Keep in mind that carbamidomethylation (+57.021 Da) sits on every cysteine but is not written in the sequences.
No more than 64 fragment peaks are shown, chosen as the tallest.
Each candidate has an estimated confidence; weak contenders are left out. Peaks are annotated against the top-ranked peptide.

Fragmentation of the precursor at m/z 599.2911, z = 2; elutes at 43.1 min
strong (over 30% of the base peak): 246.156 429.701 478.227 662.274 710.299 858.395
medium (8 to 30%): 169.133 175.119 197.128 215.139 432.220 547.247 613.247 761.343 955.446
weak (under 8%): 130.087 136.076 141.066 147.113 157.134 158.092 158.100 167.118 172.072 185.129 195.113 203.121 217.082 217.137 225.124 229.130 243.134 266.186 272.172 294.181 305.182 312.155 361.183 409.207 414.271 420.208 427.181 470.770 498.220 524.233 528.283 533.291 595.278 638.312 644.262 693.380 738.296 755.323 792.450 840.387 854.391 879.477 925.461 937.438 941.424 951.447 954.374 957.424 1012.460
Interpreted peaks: 246.156 y2; 858.395 y8; 478.227 y9^2; 429.701 y8^2; 662.274 y6; 215.139 a2; 955.446 y9; 761.343 y7; 169.133 int PV-CO; 547.247 y5; 175.119 y1; 197.128 int PV; 613.247 int PVDDAD; 432.220 y4; 524.233 int PPVDD; 409.207 int PPVD; 243.134 b2; 229.130 y2-NH3; 312.155 int PVD; 195.113 int PP; 294.181 int PPV; 158.092 y1-NH3; 225.124 b2-H2O; 427.181 int PVDD; 361.183 y3; 840.387 y8-H2O; 167.118 int PP-CO; 937.438 y9-H2O; 498.220 int PVDDA; 644.262 y6-H2O
Leading candidate: ELPPVDDADAR
Match confidence: confident
Modifications: none
Chemical formula: C50H80N14O20
Calculated mass: 1196.5673 Da
Share of listed intensity explained: 82%
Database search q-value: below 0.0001
Protein: 4-hydroxy-3-methylbut-2-en-1-yl diphosphate synthase (ferredoxin), chloroplastic (KK1_038311, A0A151RCK5)
Order not shown by the fragments: E1-L2

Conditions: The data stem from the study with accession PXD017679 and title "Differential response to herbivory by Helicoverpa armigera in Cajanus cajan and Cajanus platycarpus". Species of origin: Cajanus cajan. Sample details: material: leaf. Proteins were proteolysed with trypsin. The measurements were made on Q Exactive HF.